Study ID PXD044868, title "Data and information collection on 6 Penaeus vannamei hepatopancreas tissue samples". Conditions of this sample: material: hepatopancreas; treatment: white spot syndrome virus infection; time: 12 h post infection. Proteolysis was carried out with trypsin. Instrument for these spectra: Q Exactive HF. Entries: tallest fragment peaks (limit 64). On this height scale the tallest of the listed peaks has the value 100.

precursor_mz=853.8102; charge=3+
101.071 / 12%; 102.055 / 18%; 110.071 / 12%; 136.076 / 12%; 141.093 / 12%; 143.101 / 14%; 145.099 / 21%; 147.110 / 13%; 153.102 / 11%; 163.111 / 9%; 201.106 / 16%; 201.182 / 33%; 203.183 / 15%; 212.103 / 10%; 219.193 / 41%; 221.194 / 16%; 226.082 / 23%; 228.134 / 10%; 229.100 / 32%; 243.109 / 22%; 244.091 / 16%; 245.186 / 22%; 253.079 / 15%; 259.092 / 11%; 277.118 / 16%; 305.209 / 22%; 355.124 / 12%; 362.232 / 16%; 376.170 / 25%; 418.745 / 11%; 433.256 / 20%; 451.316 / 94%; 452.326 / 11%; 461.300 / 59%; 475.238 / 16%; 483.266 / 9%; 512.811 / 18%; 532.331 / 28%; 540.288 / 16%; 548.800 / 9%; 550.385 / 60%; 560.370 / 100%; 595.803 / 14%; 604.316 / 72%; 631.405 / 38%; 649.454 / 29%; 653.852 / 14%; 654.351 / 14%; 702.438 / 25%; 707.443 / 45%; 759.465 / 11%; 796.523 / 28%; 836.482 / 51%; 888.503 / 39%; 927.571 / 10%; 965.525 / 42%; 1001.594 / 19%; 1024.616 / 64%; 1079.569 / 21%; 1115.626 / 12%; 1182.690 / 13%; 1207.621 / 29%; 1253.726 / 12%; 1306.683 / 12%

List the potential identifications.
(itraq8)-GVVFEENQVAGTPMFVVK(itraq8)
Certainty: 99%

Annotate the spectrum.
101.07,imm Q
102.06,imm E
201.11,int(PM-CO)
226.08,int(EN-H2O)
228.13,int(QV)
229.10,int(PM)
243.11,int(NQ)
244.09,int(EN)
259.09,int(EE)
277.12,int(FE)
362.23,b1
376.17,int(PMF)
451.32,y1
461.30,b2
475.24,int(PMFV)
512.81,y6++
550.39,y2
560.37,b3
649.45,y3
707.44,b4
796.52,y4
836.48,b5
927.57,y5
965.53,b6
1024.62,y6
1079.57,b7
1182.69,y8
1207.62,b8
1253.73,y9
1306.68,b9

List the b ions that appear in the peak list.
b1, b2, b3, b4, b5, b6, b7, b8 and b9.

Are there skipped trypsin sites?
None.

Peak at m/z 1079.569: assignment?
The peak at m/z 1079.569 comes from b7, that is, the first 7 residues (GVVFEEN), charge 1+.

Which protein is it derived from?
Elongation factor 2 (C7M84_017234, A0A423SKS4), residues 756 to 773 (shared; other genes: 1).